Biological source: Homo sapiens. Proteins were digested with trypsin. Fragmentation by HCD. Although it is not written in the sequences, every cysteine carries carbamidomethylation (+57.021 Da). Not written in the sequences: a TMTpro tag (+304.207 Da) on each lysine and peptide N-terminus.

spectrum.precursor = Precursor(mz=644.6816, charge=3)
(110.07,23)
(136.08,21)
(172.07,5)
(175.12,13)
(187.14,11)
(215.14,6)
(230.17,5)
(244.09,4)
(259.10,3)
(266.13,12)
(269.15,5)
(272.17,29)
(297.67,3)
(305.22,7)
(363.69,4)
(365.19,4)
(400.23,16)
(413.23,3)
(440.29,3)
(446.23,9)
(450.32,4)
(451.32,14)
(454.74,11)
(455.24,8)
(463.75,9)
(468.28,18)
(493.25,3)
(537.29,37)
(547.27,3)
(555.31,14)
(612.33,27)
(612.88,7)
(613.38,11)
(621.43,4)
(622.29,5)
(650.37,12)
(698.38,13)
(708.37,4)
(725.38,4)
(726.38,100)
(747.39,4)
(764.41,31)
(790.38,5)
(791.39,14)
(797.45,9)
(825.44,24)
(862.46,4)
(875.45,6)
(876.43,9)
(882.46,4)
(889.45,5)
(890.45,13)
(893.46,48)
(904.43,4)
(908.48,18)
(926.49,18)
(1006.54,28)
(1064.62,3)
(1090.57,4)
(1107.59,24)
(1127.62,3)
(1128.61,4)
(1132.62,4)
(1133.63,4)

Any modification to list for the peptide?
Nope.

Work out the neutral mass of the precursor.
Multiplying (m/z − 1.00728) by 3 gives a neutral mass of 1931.023 Da.

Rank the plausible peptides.
YSGNVTIENIHQPR [0.99]

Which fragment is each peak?
imm H 110.07
imm Y 136.08
internal GN 172.07
y1 175.12
internal TI-CO 187.14
internal TI 215.14
internal EN 244.09
internal SGN 259.10
internal HQ 266.13
y4^2 269.15
y2 272.17
intact tag 305.22
internal NIH 365.19
y3 400.23
a1 440.29
b1 468.28
internal NIHQ 493.25
y4 537.29
b2 555.31
b3 612.33
y5 650.37
a4 698.38
b4-H2O 708.37
b4 726.38
y6-NH3 747.39
y6 764.41
a5 797.45
b5 825.44
y7-H2O 875.45
y7-NH3 876.43
y7 893.46
b6-H2O 908.48
b6 926.49
y8 1006.54
y9-NH3 1090.57
y9 1107.59

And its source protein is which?
Ubiquitin carboxyl-terminal hydrolase 45 (USP45, Q70EL2), residues 412 to 425.

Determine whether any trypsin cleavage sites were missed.
No, none.